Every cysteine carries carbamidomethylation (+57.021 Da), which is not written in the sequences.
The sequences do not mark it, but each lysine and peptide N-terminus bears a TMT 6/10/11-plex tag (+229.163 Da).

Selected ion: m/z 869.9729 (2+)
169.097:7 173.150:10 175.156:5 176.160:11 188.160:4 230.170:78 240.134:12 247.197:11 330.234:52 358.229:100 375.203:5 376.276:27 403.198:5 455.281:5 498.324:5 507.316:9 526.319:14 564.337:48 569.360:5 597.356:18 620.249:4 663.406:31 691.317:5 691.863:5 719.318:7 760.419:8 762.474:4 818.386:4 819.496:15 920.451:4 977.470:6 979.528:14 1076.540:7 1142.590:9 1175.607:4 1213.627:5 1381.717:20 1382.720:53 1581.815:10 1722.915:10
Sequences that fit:
  QPAAYCGVVGMK (very strong)
Mods: only the fixed ones; Formula: C71[13C]8H129N17[15N]2O20S2; Calculated monoisotopic mass: 1737.9312 Da; Intensity explained: 79%; Bonds covered: 11 of 11; Neutral mass: 1737.931 Da
Interpreted peaks:
169.097 → PA internal
230.170 → whole tag
240.134 → PAA internal
330.234 → a(1)
358.229 → b(1)
376.276 → y(1)
403.198 → PAAY internal
455.281 → b(2)
498.324 → a(3)
507.316 → y(2)
526.319 → b(3)
564.337 → y(3)
569.360 → a(4)
597.356 → b(4)
620.249 → PAAYCG internal
663.406 → y(4)
760.419 → b(5)
762.474 → y(5)
819.496 → y(6)
920.451 → b(6)
977.470 → b(7)
979.528 → y(7)
1076.540 → b(8)
1142.590 → y(8)
1175.607 → b(9)
1213.627 → y(9)
1381.717 → y(11)

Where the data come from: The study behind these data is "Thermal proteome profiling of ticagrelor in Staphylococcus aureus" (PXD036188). The sample material stems from Staphylococcus aureus. Sample conditions: tmt mix: ticagrelor doses and temperatures (2D thermal proteome profiling). Proteins were subjected to digestion with trypsin. The mass spectrometer was Q Exactive.